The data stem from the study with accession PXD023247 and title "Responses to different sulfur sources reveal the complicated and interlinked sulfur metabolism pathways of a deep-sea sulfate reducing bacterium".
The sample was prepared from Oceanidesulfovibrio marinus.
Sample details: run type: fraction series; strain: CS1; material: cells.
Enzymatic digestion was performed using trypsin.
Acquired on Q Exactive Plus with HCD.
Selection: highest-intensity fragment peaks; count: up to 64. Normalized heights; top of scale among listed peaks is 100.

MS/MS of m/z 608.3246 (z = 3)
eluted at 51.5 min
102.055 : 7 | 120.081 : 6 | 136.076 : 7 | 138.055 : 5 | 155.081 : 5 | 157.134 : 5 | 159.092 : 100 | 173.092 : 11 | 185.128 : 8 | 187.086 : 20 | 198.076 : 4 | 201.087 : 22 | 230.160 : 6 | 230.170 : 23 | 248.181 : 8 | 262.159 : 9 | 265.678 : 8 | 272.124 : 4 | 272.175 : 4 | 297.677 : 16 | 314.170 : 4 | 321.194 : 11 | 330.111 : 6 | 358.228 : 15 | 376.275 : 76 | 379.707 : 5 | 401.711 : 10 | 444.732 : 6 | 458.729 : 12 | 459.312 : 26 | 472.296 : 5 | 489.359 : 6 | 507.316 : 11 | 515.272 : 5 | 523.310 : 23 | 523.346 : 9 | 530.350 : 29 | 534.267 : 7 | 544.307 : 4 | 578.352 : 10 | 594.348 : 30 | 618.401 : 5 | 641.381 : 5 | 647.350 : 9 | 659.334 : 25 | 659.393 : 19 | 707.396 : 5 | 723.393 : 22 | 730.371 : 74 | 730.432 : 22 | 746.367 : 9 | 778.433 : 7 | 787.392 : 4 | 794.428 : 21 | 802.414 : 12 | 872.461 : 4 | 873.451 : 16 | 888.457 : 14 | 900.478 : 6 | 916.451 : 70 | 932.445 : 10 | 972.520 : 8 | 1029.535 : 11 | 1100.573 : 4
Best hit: (tmt)-QWDAWIAEAM(ox)K(tmt)
Posterior probability: 99%
Not ruled out: none in contention
Chemical formula: C78[13C]8H129N17[15N]2O22S
Theoretical neutral mass: 1821.9489 Da
Precursor error: +1.7 ppm
Matched intensity: 73%
Cleavages seen: 10 of 10
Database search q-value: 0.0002
Source protein: Glycine betaine/L-proline ABC transporter substrate-binding protein ProX (proX, A0A6P1ZF96)
Organism: Oceanidesulfovibrio marinus
Residues the ladder does not order: none
Fragment annotation: 102.055 -> immonium E | 157.134 -> int IA-CO | 159.092 -> immonium W | 173.092 -> int AE-CO | 185.128 -> int IA | 201.087 -> int AE | 230.160 -> y2-CH4SO++ | 230.170 -> intact tag | 262.159 -> y2++ | 265.678 -> y3-CH4SO++ | 272.124 -> int AEA | 297.677 -> y3++ | 314.170 -> int IAE | 358.228 -> b1+ | 376.275 -> y1+ | 459.312 -> y2-CH4SO+ | 523.310 -> y2+ | 530.350 -> y3-CH4SO+ | 544.307 -> b2+ | 594.348 -> y3+ | 659.334 -> b3+ | 659.393 -> y4-CH4SO+ | 723.393 -> y4+ | 730.371 -> b4+ | 730.432 -> y5-CH4SO+ | 794.428 -> y5+ | 888.457 -> a5+ | 916.451 -> b5+ | 1029.535 -> b6+ | 1100.573 -> b7+